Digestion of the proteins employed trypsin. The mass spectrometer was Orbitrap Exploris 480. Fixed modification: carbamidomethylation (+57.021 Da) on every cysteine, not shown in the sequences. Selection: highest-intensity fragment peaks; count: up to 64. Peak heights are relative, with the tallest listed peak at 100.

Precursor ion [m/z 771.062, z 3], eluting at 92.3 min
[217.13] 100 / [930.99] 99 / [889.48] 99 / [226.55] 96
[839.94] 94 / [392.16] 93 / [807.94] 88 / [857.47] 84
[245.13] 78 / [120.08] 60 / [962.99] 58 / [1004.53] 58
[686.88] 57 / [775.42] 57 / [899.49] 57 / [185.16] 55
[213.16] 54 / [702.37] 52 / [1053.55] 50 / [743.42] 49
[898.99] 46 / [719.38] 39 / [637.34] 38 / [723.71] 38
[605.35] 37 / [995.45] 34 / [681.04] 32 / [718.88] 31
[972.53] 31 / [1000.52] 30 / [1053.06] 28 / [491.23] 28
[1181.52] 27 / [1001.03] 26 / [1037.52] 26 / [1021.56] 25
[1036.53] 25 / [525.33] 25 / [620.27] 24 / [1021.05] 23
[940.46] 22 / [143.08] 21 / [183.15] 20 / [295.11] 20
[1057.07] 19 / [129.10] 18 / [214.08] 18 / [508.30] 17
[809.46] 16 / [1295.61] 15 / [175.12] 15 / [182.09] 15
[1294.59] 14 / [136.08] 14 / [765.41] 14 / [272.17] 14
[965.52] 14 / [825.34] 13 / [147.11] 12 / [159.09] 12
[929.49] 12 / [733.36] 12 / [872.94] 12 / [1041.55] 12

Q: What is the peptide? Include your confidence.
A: AAPFM(+15.99)VELYGM(+15.99)FINAVPRPR 99%

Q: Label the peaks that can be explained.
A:
175.12  y1
272.17  y2
525.33  y4
637.34  y11++
718.88  y12++
775.42  y13++
839.94  y14++
889.48  y15++
962.99  y16++
1036.53  y17++
723.71  y18+++
143.08  b2
508.30  y4-NH3
605.35  y11-CH4SO++
686.88  y12-CH4SO++
743.42  y13-CH4SO++
807.94  y14-CH4SO++
857.47  y15-CH4SO++
930.99  y16-CH4SO++
1004.53  y17-CH4SO++
392.16  internal PFM(+15.99)
491.23  internal PFM(+15.99)V
733.36  internal PFM(+15.99)VEL
120.08  imm(F)
136.08  imm(Y)
719.38  y12++ iso1